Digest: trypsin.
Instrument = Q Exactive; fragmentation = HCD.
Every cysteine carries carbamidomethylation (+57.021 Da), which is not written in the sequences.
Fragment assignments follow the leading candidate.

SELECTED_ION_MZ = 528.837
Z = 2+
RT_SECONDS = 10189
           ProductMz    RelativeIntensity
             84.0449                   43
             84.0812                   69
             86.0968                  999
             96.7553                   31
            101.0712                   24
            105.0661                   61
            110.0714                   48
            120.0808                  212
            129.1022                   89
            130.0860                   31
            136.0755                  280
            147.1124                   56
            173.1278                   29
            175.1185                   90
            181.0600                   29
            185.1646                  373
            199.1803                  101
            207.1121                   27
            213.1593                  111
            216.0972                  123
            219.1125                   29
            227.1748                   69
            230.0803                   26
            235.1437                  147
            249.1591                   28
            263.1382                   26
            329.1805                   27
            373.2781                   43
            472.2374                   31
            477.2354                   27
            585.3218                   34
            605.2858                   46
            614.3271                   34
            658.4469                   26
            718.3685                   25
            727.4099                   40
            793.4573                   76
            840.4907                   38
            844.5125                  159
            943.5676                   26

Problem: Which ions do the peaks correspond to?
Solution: 147.1124 y1 +K, 373.2781 y3 +II, 658.4469 y6 +SVV, 844.5125 y8 +GE, 943.5676 y9 +V, 213.1593 b2 +IV, 585.3218 b6, 129.1022 y1-H2O, 130.0860 y1-NH3, 185.1646 a2, 199.1803 internal-II-CO, 227.1748 internal-II, 84.0449 immonium E-H2O, 84.0812 immonium K-NH3, 86.0968 immonium L/I

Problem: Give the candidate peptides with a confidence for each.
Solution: IVGESVVIIK (99%)

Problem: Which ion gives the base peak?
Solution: m/z 86.0968: immonium L/I, the immonium ion of leucine or isoleucine.